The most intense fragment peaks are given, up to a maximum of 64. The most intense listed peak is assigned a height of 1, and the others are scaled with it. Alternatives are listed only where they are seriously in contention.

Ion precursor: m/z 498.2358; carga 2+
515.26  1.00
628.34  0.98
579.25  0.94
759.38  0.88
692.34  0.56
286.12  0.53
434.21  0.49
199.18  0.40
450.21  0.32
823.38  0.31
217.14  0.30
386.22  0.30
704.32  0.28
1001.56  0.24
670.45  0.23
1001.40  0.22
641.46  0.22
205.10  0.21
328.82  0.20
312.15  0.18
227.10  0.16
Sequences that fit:
* ATMIEQM[Oxidation]R	99%
Chemical formula: C39H70N12O14S2
Precursor mass error: -0.5 ppm
Matched intensity: 65%
Bonds covered: 4 of 7
Protein match: Thiamine-monophosphate kinase (thiL, Q8KFX1)
Species: Chlorobaculum tepidum
Identified fragments:
515.26  1.00 <y4-CH4SO+>
628.34  0.98 <y5-CH4SO+>
579.25  0.94 <y4+>
759.38  0.88 <y6-CH4SO+>
692.34  0.56 <y5+>
286.12  0.53 <b3-H2O+>
434.21  0.49 <?>
199.18  0.40 <?>
450.21  0.32 <y3+>
823.38  0.31 <y6+>
217.14  0.30 <?>
386.22  0.30 <y3-CH4SO+>
704.32  0.28 <?>
1001.56  0.24 <?>
670.45  0.23 <?>
1001.40  0.22 <?>
641.46  0.22 <?>
205.10  0.21 <?>
328.82  0.20 <?>
312.15  0.18 <?>
227.10  0.16 <?>

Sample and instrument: Biological source: Chlorobaculum tepidum TLS. Proteins were cut into peptides with trypsin. Fragmentation method: HCD.